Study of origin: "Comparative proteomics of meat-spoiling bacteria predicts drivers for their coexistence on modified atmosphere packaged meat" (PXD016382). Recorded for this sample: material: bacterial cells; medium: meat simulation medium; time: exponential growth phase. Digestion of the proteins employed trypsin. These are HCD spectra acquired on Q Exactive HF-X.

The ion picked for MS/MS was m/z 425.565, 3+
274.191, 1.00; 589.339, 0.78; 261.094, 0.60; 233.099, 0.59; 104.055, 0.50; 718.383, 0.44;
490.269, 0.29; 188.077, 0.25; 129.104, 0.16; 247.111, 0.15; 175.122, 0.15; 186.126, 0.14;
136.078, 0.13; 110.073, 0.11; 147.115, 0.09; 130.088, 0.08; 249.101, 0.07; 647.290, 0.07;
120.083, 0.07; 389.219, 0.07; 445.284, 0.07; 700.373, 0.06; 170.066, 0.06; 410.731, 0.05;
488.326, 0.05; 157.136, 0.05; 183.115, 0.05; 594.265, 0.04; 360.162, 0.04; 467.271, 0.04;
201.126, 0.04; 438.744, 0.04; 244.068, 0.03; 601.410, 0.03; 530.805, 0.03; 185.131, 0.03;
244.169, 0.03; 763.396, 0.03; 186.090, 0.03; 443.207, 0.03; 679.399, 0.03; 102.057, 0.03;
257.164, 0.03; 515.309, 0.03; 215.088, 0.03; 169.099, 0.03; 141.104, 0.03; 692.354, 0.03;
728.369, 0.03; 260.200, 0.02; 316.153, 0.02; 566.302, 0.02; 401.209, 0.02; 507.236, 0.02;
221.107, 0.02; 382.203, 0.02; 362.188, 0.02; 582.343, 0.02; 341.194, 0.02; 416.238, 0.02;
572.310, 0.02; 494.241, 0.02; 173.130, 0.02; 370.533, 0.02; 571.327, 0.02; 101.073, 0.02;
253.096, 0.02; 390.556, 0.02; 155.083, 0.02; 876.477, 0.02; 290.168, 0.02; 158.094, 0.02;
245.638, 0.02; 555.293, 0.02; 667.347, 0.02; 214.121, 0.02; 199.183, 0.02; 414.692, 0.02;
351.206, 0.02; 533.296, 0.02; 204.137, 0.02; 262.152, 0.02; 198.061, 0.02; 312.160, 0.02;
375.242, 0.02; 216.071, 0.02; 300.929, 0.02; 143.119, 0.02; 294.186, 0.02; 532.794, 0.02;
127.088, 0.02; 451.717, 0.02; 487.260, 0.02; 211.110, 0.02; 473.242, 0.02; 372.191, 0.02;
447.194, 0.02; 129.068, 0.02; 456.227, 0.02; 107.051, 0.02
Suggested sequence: GKVMVIC[+57.0215]ENPK, probability 0.90
Modifications: carbamidomethylation on C7 | Monoisotopic mass: 1273.6523 Da | Matched intensity: 15% | Backbone bonds with an ion: 7 of 10 | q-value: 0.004 | Source protein: Large ribosomal subunit protein bL36 (rpmJ, A0A1D2KUT8) | Residues: 21-31 | Species: Brochothrix thermosphacta | Observed mass: 1273.673 Da | Residues the ladder does not order: G1-K2, V3-M4, E8-N9
Assigned peaks:
  102.057 imm. E
  104.055 imm. M
  129.104 y1-H2O
  130.088 y1-NH3
  147.115 y1
  169.099 b2-NH3
  186.126 b2
  244.169 y2
  416.238 b4
  487.260 y4
  515.309 b5
  647.290 y5
Apparently also in the isolation window: MEVTDVR [z=2] - y1 175.122, b2 261.094, y2 274.191, b3 360.162, y3 389.219, y4 490.269, y5 589.339, y6 718.383